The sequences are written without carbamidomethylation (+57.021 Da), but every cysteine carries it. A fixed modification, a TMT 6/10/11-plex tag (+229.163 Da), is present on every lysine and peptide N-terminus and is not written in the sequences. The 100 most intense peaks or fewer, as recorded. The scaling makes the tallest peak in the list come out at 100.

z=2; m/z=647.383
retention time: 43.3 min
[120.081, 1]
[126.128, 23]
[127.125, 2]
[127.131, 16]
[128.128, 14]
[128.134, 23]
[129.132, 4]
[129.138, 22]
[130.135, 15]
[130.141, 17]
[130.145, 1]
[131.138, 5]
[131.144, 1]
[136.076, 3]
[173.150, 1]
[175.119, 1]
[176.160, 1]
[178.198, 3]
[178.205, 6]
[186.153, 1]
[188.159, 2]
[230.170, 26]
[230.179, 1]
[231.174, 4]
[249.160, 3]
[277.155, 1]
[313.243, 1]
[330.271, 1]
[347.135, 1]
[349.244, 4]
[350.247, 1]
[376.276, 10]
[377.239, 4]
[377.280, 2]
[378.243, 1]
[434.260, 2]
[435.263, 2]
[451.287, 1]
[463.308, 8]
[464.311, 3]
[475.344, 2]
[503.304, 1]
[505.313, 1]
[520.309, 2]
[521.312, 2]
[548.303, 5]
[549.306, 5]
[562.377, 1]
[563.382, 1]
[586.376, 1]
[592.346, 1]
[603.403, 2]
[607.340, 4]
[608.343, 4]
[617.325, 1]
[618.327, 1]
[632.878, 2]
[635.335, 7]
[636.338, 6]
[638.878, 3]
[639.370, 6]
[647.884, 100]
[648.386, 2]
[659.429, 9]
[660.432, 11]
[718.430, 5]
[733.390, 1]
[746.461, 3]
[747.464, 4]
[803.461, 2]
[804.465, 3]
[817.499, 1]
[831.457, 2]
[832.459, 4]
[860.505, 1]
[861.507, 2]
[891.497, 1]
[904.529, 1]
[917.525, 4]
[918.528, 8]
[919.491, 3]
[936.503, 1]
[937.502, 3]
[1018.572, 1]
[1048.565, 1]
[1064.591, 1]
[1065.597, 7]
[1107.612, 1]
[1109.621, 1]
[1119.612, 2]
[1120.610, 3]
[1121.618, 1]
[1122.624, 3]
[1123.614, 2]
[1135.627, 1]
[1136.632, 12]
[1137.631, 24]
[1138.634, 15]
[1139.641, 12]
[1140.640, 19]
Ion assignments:
| m/z | ion |
|---|---|
| 376.276 | y(1) |
| 463.308 | y(2) |
| 562.377 | y(3) |
| 659.429 | y(4) |
| 746.461 | y(5) |
| 860.505 | y(6) |
| 917.525 | y(7) |
| 377.239 | b(1) |
| 434.260 | b(2) |
| 548.303 | b(3) |
| 635.335 | b(4) |
| 831.457 | b(6) |
| 617.325 | b(4)-H2O |
| 349.244 | a(1) |
| 520.309 | a(3) |
| 607.340 | a(4) |
| 803.461 | a(6) |
| 120.081 | imm F |
| 230.170 | intact tag |
| 126.128 | reporter ion |
| 127.125 | reporter ion |
| 127.131 | reporter ion |
| 128.128 | reporter ion |
| 128.134 | reporter ion |
| 129.132 | reporter ion |
| 129.138 | reporter ion |
| 130.135 | reporter ion |
| 130.141 | reporter ion |
| 130.145 | reporter ion |
| 131.138 | reporter ion |
| 131.144 | reporter ion |
| 231.174 | intact tag+i |
| 350.247 | a(1)+i |
| 377.280 | y(1)+i |
| 378.243 | b(1)+i |
| 464.311 | y(2)+i |
Peptide candidates:
- FGNSPVSK: 99%
Chemical formula: C53[13C]8H98N12[15N]2O16
Theoretical neutral mass: 1292.7494 Da
Explained intensity: 44%
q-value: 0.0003
Protein match: Apolipoprotein B-100 (Apob, E9Q414)
Neutral mass: 1292.751 Da

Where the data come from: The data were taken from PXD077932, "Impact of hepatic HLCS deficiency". Source species: Mus musculus. Sample details: run type: fraction series; material: liver; genotype: Hlcs floxed; time: 24 h fasted; tmt mix: eGFP-injected control and iCre-injected Hlcs liver knockout; fraction: 10. Proteins were cut into peptides with trypsin. Spectra were acquired by HCD fragmentation; the instrument was Orbitrap Fusion Lumos.